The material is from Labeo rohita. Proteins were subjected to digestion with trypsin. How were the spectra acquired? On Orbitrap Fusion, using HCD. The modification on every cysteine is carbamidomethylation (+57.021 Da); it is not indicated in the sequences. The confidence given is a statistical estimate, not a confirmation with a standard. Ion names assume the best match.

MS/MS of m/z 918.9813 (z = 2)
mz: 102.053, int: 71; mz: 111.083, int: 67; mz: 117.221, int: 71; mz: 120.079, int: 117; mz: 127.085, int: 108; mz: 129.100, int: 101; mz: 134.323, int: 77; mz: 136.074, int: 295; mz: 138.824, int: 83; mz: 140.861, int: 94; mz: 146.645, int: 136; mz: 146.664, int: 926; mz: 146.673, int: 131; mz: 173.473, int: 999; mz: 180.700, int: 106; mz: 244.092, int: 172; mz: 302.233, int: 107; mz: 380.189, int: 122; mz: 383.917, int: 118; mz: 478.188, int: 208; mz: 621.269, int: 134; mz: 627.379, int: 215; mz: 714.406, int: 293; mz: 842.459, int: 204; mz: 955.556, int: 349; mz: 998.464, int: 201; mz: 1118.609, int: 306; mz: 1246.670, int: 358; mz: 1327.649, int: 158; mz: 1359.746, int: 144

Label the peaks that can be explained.
627.379 (y5); 714.406 (y6 +S); 842.459 (y7 +Q); 955.556 (y8 +L); 1118.609 (y9 +Y); 1246.670 (y10 +Q); 1359.746 (y11 +I); 478.188 (b4); 102.053 (immonium E); 136.074 (immonium Y)

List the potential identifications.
{"YANEIQYLQSPEILR": "99%"}

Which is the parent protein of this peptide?
Rho guanine nucleotide exchange factor 1-like isoform X1 (ROHU_005020, A0A498NDL5), residues 620 to 634.